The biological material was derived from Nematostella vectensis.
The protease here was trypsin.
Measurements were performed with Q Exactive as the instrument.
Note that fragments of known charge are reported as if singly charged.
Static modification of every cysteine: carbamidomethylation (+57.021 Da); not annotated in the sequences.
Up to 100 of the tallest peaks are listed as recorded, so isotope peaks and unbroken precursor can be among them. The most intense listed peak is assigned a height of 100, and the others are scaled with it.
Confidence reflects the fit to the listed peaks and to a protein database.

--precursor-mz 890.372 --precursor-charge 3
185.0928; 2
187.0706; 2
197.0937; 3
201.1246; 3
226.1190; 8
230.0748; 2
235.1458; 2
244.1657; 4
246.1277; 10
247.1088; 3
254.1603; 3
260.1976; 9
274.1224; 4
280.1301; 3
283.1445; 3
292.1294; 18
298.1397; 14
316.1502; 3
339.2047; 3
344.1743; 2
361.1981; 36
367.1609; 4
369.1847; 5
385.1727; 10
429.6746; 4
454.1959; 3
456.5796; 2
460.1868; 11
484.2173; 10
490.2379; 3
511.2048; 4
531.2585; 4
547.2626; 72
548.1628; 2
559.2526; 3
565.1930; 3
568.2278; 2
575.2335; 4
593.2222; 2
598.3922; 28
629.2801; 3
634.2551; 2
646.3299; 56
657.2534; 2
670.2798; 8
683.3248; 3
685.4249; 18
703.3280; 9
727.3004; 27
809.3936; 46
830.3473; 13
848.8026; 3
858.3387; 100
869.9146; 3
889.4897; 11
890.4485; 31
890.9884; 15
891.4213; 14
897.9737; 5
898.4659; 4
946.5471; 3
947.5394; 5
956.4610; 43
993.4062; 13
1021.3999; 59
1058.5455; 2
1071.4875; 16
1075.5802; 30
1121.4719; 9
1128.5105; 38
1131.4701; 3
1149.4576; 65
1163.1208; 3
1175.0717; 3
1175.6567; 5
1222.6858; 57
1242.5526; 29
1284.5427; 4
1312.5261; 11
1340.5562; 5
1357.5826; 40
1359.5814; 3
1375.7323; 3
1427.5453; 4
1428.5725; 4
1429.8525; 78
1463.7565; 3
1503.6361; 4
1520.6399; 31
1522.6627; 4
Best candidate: RPDDGEGMYQYDNGDFYVGEWR - secure, 99%
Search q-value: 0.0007
Taxon: Nematostella vectensis
Order taken from the database: R1-P2, G5-E6, W21-R22
Fragment annotation: internal-GE (187.0706); internal-DN (230.0748); b2 (254.1603); internal-YQ (292.1294); y2-NH3 (344.1743); y2 (361.1981); b3 (369.1847); b8++ (429.6746); b4 (484.2173); y3 (490.2379); b9++ (511.2048); y4 (547.2626); b10++ (575.2335); y5 (646.3299); b6 (670.2798); b7 (727.3004); y6 (809.3936); a8 (830.3473); b8 (858.3387); y7 (956.4610); a9 (993.4062); b9 (1021.3999); y8 (1071.4875); a10 (1121.4719); y9 (1128.5105); b10 (1149.4576); y10 (1242.5526); b11 (1312.5261); y11-NH3 (1340.5562); y11 (1357.5826); b12 (1427.5453); y12 (1520.6399)